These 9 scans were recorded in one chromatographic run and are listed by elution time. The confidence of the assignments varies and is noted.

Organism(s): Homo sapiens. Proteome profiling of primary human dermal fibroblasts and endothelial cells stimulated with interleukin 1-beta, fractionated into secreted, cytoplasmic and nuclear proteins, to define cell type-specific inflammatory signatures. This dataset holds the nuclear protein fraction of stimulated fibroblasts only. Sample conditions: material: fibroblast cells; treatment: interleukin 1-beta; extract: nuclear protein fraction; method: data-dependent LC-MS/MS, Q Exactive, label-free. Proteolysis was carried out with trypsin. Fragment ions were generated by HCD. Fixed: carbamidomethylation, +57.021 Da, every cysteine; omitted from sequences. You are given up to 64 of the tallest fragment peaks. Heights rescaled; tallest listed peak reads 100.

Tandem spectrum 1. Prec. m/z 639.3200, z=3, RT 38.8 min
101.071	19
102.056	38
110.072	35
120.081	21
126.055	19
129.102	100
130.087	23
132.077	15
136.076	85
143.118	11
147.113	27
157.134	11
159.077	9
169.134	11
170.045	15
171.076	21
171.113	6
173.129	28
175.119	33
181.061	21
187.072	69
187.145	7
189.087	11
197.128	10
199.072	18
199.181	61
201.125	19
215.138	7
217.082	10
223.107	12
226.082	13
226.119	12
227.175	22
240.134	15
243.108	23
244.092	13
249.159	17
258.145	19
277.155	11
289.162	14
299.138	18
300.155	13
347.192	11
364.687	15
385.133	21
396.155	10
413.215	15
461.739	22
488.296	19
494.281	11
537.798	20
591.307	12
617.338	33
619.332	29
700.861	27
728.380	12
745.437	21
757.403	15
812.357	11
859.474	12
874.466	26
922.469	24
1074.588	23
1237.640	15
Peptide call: ESGELYYSIEKEGQRK
Posterior probability: 0.99
Chemical formula: C83H130N22O30 | Precursor mass error: +3.0 ppm | Matched intensity: 44% | Bond coverage: 11 of 15 | Measured neutral mass: 1914.938 Da
Ion assignments:
101.071	19	immonium Q
102.056	38	a1
110.072	35	n/a
120.081	21	n/a
126.055	19	n/a
129.102	100	y1-H2O
130.087	23	y1-NH3
132.077	15	n/a
136.076	85	immonium Y
143.118	11	n/a
147.113	27	y1
157.134	11	n/a
159.077	9	n/a
169.134	11	n/a
170.045	15	n/a
171.076	21	n/a
171.113	6	n/a
173.129	28	n/a
175.119	33	n/a
181.061	21	n/a
187.072	69	n/a
187.145	7	n/a
189.087	11	a2
197.128	10	n/a
199.072	18	b2-H2O
199.181	61	n/a
201.125	19	n/a
215.138	7	n/a
217.082	10	b2
223.107	12	n/a
226.082	13	n/a
226.119	12	n/a
227.175	22	n/a
240.134	15	n/a
243.108	23	n/a
244.092	13	n/a
249.159	17	n/a
258.145	19	n/a
277.155	11	n/a
289.162	14	n/a
299.138	18	n/a
300.155	13	internal GEL
347.192	11	n/a
364.687	15	n/a
385.133	21	b4-H2O
396.155	10	n/a
413.215	15	n/a
461.739	22	n/a
488.296	19	y4
494.281	11	y8++
537.798	20	y9++
591.307	12	n/a
617.338	33	y5
619.332	29	y10++
700.861	27	y11++
728.380	12	n/a
745.437	21	y6
757.403	15	y12++
812.357	11	n/a
859.474	12	n/a
874.466	26	y7
922.469	24	n/a
1074.588	23	y9
1237.640	15	y10

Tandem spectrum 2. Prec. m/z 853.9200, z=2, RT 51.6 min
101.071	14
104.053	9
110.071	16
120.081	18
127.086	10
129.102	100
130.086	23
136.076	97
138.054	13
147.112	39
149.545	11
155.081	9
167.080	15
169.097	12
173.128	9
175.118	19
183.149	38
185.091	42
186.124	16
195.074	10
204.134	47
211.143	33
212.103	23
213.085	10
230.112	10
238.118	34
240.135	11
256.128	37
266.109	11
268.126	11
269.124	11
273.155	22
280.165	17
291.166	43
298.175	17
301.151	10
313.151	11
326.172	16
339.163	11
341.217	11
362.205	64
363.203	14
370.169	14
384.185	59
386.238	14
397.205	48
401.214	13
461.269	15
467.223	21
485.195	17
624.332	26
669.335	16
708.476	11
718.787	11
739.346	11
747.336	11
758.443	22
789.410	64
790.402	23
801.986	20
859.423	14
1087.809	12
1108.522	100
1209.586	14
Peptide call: LPSAQTPNGTDYVASGK with an M+1 precursor
Posterior probability: 0.65
Alternatives: LPSAQ[+0.9840]TPNGTDYVASGK, probability 0.20
Deamidation and a 13C precursor both add about 1 Da.
Measured neutral mass: 1705.825 Da (M+1 peak)
Ion assignments, taking the likeliest candidate:
101.071	14	immonium Q
104.053	9	n/a
110.071	16	n/a
120.081	18	n/a
127.086	10	n/a
129.102	100	y1-H2O
130.086	23	y1-NH3
136.076	97	immonium Y
138.054	13	n/a
147.112	39	y1
149.545	11	n/a
155.081	9	n/a
167.080	15	n/a
169.097	12	n/a
173.128	9	n/a
175.118	19	n/a
183.149	38	a2
185.091	42	n/a
186.124	16	y2-H2O
195.074	10	n/a
204.134	47	y2
211.143	33	b2
212.103	23	n/a
213.085	10	n/a
230.112	10	n/a
238.118	34	internal PSA-H2O
240.135	11	n/a
256.128	37	internal PSA
266.109	11	n/a
268.126	11	n/a
269.124	11	internal PNG
273.155	22	y3-H2O
280.165	17	b3-H2O
291.166	43	y3
298.175	17	b3
301.151	10	internal AQT
313.151	11	internal TPN
326.172	16	n/a
339.163	11	n/a
341.217	11	n/a
362.205	64	y4
363.203	14	n/a
370.169	14	internal TPNG
384.185	59	internal PSAQ
386.238	14	n/a
397.205	48	n/a
401.214	13	n/a
461.269	15	y5
467.223	21	n/a
485.195	17	internal PNGTD
624.332	26	y6
669.335	16	n/a
708.476	11	n/a
718.787	11	n/a
739.346	11	y15-H2O++
747.336	11	n/a
758.443	22	n/a
789.410	64	n/a
790.402	23	n/a
801.986	20	n/a
859.423	14	n/a
1087.809	12	n/a
1108.522	100	y11
1209.586	14	n/a

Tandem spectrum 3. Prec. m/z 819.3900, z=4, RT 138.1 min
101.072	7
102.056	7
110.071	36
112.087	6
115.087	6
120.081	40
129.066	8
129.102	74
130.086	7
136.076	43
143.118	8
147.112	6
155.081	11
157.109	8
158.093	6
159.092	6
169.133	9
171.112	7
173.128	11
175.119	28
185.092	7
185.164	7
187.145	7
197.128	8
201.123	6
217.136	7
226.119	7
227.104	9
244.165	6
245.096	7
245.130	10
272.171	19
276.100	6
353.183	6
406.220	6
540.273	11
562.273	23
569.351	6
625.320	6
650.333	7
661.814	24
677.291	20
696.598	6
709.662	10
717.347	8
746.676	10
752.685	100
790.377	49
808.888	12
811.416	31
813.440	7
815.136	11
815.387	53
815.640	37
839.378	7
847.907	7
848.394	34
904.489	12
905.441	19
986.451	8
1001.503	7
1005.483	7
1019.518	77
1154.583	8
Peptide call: RFTVTIGEDEREFDKENEVFRDWNSR
Posterior probability: 0.90
Chemical formula: C142H212N42O48 | Precursor mass error: -4.0 ppm | Matched intensity: 55% | Bond coverage: 11 of 25 | Measured neutral mass: 3273.531 Da
Ion assignments:
101.072	7	n/a
102.056	7	immonium E
110.071	36	n/a
112.087	6	immonium R-NH3
115.087	6	n/a
120.081	40	immonium F
129.066	8	n/a
129.102	74	n/a
130.086	7	n/a
136.076	43	n/a
143.118	8	internal IG-CO
147.112	6	n/a
155.081	11	n/a
157.109	8	y1-H2O
158.093	6	y1-NH3
159.092	6	immonium W
169.133	9	n/a
171.112	7	internal IG
173.128	11	internal TV-CO
175.119	28	y1
185.092	7	n/a
185.164	7	n/a
187.145	7	n/a
197.128	8	n/a
201.123	6	internal TV
217.136	7	n/a
226.119	7	n/a
227.104	9	n/a
244.165	6	n/a
245.096	7	n/a
245.130	10	n/a
272.171	19	n/a
276.100	6	n/a
353.183	6	n/a
406.220	6	n/a
540.273	11	y8++
562.273	23	y4
569.351	6	n/a
625.320	6	n/a
650.333	7	n/a
661.814	24	y10++
677.291	20	y5
696.598	6	n/a
709.662	10	y16+++
717.347	8	b12++
746.676	10	n/a
752.685	100	y17+++
790.377	49	y12++
808.888	12	n/a
811.416	31	n/a
813.440	7	n/a
815.136	11	p-NH3++++
815.387	53	y6-H2O
815.640	37	n/a
839.378	7	y13-NH3++
847.907	7	y13++
848.394	34	b14++
904.489	12	b8
905.441	19	n/a
986.451	8	n/a
1001.503	7	b9-H2O
1005.483	7	n/a
1019.518	77	b9
1154.583	8	n/a

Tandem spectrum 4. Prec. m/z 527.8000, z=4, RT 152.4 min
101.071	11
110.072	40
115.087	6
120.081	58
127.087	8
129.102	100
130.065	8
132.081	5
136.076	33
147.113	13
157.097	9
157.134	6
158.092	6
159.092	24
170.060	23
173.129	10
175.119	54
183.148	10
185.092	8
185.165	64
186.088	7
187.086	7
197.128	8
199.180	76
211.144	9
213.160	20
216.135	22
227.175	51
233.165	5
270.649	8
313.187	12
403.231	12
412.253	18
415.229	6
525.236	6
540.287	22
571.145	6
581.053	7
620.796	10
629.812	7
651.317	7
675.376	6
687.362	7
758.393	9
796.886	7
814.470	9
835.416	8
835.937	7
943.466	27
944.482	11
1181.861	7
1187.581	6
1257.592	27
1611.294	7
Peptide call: ILVIPSKVWQGQAFHLDR with an M+1 precursor
Posterior probability: 0.75
Alternatives: ILVIPSKVWQ[+0.9840]GQAFHLDR, probability 0.10
Deamidation and a 13C precursor both add about 1 Da.
Measured neutral mass: 2107.171 Da (M+1 peak)
Ion assignments, taking the likeliest candidate:
101.071	11	immonium Q
110.072	40	immonium H
115.087	6	n/a
120.081	58	immonium F
127.087	8	n/a
129.102	100	n/a
130.065	8	n/a
132.081	5	n/a
136.076	33	n/a
147.113	13	n/a
157.097	9	internal PS-CO
157.134	6	n/a
158.092	6	y1-NH3
159.092	24	immonium W
170.060	23	n/a
173.129	10	n/a
175.119	54	y1
183.148	10	internal IP-CO
185.092	8	internal PS
185.165	64	internal LV-CO
186.088	7	internal QG
187.086	7	n/a
197.128	8	n/a
199.180	76	a2
211.144	9	internal IP
213.160	20	internal LV
216.135	22	internal SK
227.175	51	b2
233.165	5	n/a
270.649	8	y4++
313.187	12	internal PSK
403.231	12	y3
412.253	18	internal PSKV
415.229	6	n/a
525.236	6	n/a
540.287	22	y4
571.145	6	n/a
581.053	7	n/a
620.796	10	y10-NH3++
629.812	7	n/a
651.317	7	n/a
675.376	6	n/a
687.362	7	y5
758.393	9	y6
796.886	7	n/a
814.470	9	n/a
835.416	8	n/a
835.937	7	n/a
943.466	27	y8
944.482	11	n/a
1181.861	7	n/a
1187.581	6	n/a
1257.592	27	n/a
1611.294	7	n/a

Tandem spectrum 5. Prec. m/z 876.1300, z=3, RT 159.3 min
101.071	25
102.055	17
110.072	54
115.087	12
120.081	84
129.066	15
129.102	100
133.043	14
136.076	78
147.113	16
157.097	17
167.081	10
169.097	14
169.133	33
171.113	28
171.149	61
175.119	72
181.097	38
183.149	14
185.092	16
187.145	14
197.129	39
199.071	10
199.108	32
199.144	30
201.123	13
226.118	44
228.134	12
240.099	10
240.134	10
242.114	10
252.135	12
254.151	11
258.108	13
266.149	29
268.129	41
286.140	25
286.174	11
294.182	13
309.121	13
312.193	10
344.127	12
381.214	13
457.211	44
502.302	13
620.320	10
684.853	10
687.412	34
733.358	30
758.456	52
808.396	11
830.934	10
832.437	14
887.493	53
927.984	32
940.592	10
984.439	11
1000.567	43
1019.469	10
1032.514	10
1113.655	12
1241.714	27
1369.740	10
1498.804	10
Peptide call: VVSPTISSPVCQEQLIEAGKLVDR with an M+1 precursor
Posterior probability: 0.80
Alternatives: VVSPTISSPVCQ[+0.9840]EQLIEAGKLVDR, probability 0.10
Deamidation and a 13C precursor both add about 1 Da.
Measured neutral mass: 2625.368 Da (M+1 peak)
Ion assignments, taking the likeliest candidate:
101.071	25	immonium Q
102.055	17	immonium E
110.072	54	n/a
115.087	12	n/a
120.081	84	n/a
129.066	15	n/a
129.102	100	n/a
133.043	14	immonium C(cam)
136.076	78	n/a
147.113	16	n/a
157.097	17	n/a
167.081	10	n/a
169.097	14	n/a
169.133	33	n/a
171.113	28	n/a
171.149	61	a2
175.119	72	y1
181.097	38	n/a
183.149	14	n/a
185.092	16	n/a
187.145	14	n/a
197.129	39	n/a
199.071	10	n/a
199.108	32	n/a
199.144	30	b2
201.123	13	n/a
226.118	44	n/a
228.134	12	n/a
240.099	10	internal EAG-H2O
240.134	10	n/a
242.114	10	n/a
252.135	12	n/a
254.151	11	n/a
258.108	13	internal EAG
266.149	29	n/a
268.129	41	internal SPT-H2O
286.140	25	internal SPT
286.174	11	b3
294.182	13	internal PTI-H2O
309.121	13	n/a
312.193	10	internal PTI
344.127	12	n/a
381.214	13	n/a
457.211	44	n/a
502.302	13	y4
620.320	10	n/a
684.853	10	n/a
687.412	34	y6
733.358	30	n/a
758.456	52	y7
808.396	11	n/a
830.934	10	n/a
832.437	14	n/a
887.493	53	y8
927.984	32	y16++
940.592	10	n/a
984.439	11	n/a
1000.567	43	y9
1019.469	10	n/a
1032.514	10	n/a
1113.655	12	y10
1241.714	27	y11
1369.740	10	n/a
1498.804	10	y13

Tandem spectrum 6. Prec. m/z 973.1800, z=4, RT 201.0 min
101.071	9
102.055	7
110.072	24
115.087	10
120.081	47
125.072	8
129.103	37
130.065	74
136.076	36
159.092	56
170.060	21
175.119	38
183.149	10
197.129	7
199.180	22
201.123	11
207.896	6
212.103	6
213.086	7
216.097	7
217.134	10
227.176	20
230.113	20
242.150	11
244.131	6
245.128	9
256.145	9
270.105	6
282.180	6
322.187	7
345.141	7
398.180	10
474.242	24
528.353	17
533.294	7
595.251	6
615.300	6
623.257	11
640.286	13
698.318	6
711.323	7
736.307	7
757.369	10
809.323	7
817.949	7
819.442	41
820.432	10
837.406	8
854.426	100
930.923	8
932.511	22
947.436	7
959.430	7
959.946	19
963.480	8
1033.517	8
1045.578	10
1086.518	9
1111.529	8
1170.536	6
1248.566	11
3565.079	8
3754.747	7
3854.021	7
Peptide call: DAPWNNQPDAAWNSQFEGPWNSQHEQPPWGGGQR with an M+1 precursor
Posterior probability: 0.55
Measured neutral mass: 3888.691 Da (M+1 peak)
Ion assignments:
101.071	9	immonium Q
102.055	7	immonium E
110.072	24	immonium H
115.087	10	n/a
120.081	47	immonium F
125.072	8	n/a
129.103	37	n/a
130.065	74	n/a
136.076	36	n/a
159.092	56	immonium W
170.060	21	n/a
175.119	38	y1
183.149	10	n/a
197.129	7	n/a
199.180	22	n/a
201.123	11	n/a
207.896	6	n/a
212.103	6	n/a
213.086	7	n/a
216.097	7	n/a
217.134	10	n/a
227.176	20	n/a
230.113	20	n/a
242.150	11	n/a
244.131	6	n/a
245.128	9	n/a
256.145	9	n/a
270.105	6	n/a
282.180	6	n/a
322.187	7	n/a
345.141	7	n/a
398.180	10	internal PWN
474.242	24	y5
528.353	17	n/a
533.294	7	n/a
595.251	6	n/a
615.300	6	n/a
623.257	11	n/a
640.286	13	internal PWNNQ
698.318	6	n/a
711.323	7	n/a
736.307	7	n/a
757.369	10	y7
809.323	7	b7-NH3
817.949	7	n/a
819.442	41	n/a
820.432	10	n/a
837.406	8	y8-NH3
854.426	100	y8
930.923	8	y16++
932.511	22	n/a
947.436	7	n/a
959.430	7	y17++
959.946	19	n/a
963.480	8	n/a
1033.517	8	n/a
1045.578	10	n/a
1086.518	9	n/a
1111.529	8	y10
1170.536	6	n/a
1248.566	11	y11
3565.079	8	n/a
3754.747	7	n/a
3854.021	7	n/a

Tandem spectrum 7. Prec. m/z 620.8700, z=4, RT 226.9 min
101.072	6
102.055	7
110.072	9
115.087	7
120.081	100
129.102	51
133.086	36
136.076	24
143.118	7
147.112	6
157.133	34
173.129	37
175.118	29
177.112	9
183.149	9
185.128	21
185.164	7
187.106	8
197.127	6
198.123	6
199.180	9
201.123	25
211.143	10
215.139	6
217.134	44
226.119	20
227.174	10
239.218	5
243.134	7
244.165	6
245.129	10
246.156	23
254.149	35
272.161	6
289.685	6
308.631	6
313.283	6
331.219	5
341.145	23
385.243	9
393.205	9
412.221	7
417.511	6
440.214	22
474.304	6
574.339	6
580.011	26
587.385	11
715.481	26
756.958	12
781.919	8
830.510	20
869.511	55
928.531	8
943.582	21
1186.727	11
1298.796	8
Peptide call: LASLLPFPQDVINKLDKLSVLR with an M+1 precursor
Posterior probability: 0.85
Chemical formula: C115H195N29O31 | Matched intensity: 70% | Bond coverage: 12 of 21 | Measured neutral mass: 2479.451 Da (M+1 peak)
Ion assignments:
101.072	6	immonium Q
102.055	7	n/a
110.072	9	n/a
115.087	7	n/a
120.081	100	immonium F
129.102	51	n/a
133.086	36	n/a
136.076	24	n/a
143.118	7	n/a
147.112	6	n/a
157.133	34	a2
173.129	37	internal SL-CO
175.118	29	y1
177.112	9	n/a
183.149	9	internal LP-CO
185.128	21	b2
185.164	7	n/a
187.106	8	internal SV
197.127	6	n/a
198.123	6	internal PQ-CO
199.180	9	internal LL-CO
201.123	25	internal SL
211.143	10	internal LP
215.139	6	n/a
217.134	44	internal PF-CO
226.119	20	internal PQ
227.174	10	internal LL
239.218	5	n/a
243.134	7	n/a
244.165	6	a3
245.129	10	internal PF
246.156	23	n/a
254.149	35	b3-H2O
272.161	6	b3
289.685	6	n/a
308.631	6	n/a
313.283	6	n/a
331.219	5	n/a
341.145	23	internal PQD
385.243	9	b4
393.205	9	n/a
412.221	7	n/a
417.511	6	n/a
440.214	22	internal PQDV
474.304	6	y4
574.339	6	n/a
580.011	26	y15+++
587.385	11	y5
715.481	26	y6
756.958	12	y13++
781.919	8	n/a
830.510	20	y7
869.511	55	y15++
928.531	8	n/a
943.582	21	y8
1186.727	11	n/a
1298.796	8	y11

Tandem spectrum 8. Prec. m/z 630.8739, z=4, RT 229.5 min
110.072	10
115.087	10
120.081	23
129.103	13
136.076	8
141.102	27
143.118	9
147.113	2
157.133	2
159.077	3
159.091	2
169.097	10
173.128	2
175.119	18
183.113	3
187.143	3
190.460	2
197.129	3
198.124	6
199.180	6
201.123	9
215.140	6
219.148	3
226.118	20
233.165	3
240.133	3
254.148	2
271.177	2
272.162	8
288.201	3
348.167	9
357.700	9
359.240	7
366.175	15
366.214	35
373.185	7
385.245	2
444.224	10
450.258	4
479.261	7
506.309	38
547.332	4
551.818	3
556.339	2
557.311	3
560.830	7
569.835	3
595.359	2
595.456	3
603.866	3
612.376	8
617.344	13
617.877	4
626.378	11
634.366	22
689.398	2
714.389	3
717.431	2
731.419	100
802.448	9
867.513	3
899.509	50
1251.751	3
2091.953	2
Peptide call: EVHLKFLLTGLLSGLPAPQFAIR
Posterior probability: 0.99
Chemical formula: C120H194N30O29 | Precursor mass error: +1.5 ppm | Matched intensity: 84% | Bond coverage: 13 of 22 | Measured neutral mass: 2519.466 Da
Ion assignments:
110.072	10	immonium H
115.087	10	n/a
120.081	23	immonium F
129.103	13	n/a
136.076	8	n/a
141.102	27	internal PA-CO
143.118	9	n/a
147.113	2	n/a
157.133	2	n/a
159.077	3	internal TG
159.091	2	n/a
169.097	10	internal PA
173.128	2	n/a
175.119	18	y1
183.113	3	n/a
187.143	3	internal LT-CO
190.460	2	n/a
197.129	3	internal LT-H2O
198.124	6	internal PQ-CO
199.180	6	n/a
201.123	9	a2
215.140	6	internal LT
219.148	3	n/a
226.118	20	internal PQ
233.165	3	n/a
240.133	3	b4++
254.148	2	internal LTG-H2O
271.177	2	y2-NH3
272.162	8	internal LTG
288.201	3	y2
348.167	9	b3-H2O
357.700	9	y6-NH3++
359.240	7	y3
366.175	15	b3
366.214	35	y6++
373.185	7	internal PQF
385.245	2	internal LLTG
444.224	10	internal APQF
450.258	4	y8++
479.261	7	b4
506.309	38	y4
547.332	4	n/a
551.818	3	n/a
556.339	2	n/a
557.311	3	internal PQFAI
560.830	7	b10-H2O++
569.835	3	b10++
595.359	2	n/a
595.456	3	n/a
603.866	3	n/a
612.376	8	n/a
617.344	13	y5-NH3
617.877	4	n/a
626.378	11	b11++
634.366	22	y5
689.398	2	n/a
714.389	3	y6-NH3
717.431	2	b13-H2O++
731.419	100	y6
802.448	9	y7
867.513	3	b7
899.509	50	y8
1251.751	3	b11
2091.953	2	n/a

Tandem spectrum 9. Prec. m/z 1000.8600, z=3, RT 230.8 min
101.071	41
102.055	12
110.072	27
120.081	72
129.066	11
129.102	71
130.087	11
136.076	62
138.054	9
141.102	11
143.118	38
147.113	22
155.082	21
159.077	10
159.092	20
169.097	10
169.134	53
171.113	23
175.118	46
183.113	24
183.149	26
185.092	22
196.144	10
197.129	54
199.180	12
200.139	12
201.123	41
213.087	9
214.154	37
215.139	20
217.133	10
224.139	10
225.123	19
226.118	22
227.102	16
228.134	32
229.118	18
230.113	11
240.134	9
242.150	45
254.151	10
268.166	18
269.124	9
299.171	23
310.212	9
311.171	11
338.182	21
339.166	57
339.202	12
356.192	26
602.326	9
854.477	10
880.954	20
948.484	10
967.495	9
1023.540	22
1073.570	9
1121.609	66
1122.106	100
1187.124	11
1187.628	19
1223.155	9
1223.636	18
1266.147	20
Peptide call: QLNLSAMPVLTAPQLIGLYICEENRR with an M+1 precursor
Posterior probability: 0.75
Alternatives: QLN[+0.9840]LSAMPVLTAPQLIGLYICEENRR, probability 0.15
Deamidation and a 13C precursor both add about 1 Da.
Measured neutral mass: 2999.558 Da (M+1 peak)
Ion assignments, taking the likeliest candidate:
101.071	41	a1
102.055	12	immonium E
110.072	27	n/a
120.081	72	n/a
129.066	11	n/a
129.102	71	n/a
130.087	11	n/a
136.076	62	immonium Y
138.054	9	n/a
141.102	11	n/a
143.118	38	n/a
147.113	22	n/a
155.082	21	n/a
159.077	10	n/a
159.092	20	n/a
169.097	10	n/a
169.134	53	n/a
171.113	23	n/a
175.118	46	y1
183.113	24	n/a
183.149	26	n/a
185.092	22	n/a
196.144	10	n/a
197.129	54	n/a
199.180	12	n/a
200.139	12	n/a
201.123	41	n/a
213.087	9	n/a
214.154	37	a2
215.139	20	n/a
217.133	10	n/a
224.139	10	b2-H2O
225.123	19	b2-NH3
226.118	22	n/a
227.102	16	n/a
228.134	32	n/a
229.118	18	n/a
230.113	11	n/a
240.134	9	n/a
242.150	45	b2
254.151	10	n/a
268.166	18	n/a
269.124	9	n/a
299.171	23	n/a
310.212	9	internal PVL
311.171	11	n/a
338.182	21	b3-H2O
339.166	57	b3-NH3
339.202	12	internal PQL
356.192	26	b3
602.326	9	n/a
854.477	10	n/a
880.954	20	y14++
948.484	10	n/a
967.495	9	n/a
1023.540	22	y17++
1073.570	9	n/a
1121.609	66	y19++
1122.106	100	y19++ isotope
1187.124	11	y20++
1187.628	19	y20++ isotope
1223.155	9	n/a
1223.636	18	n/a
1266.147	20	y22++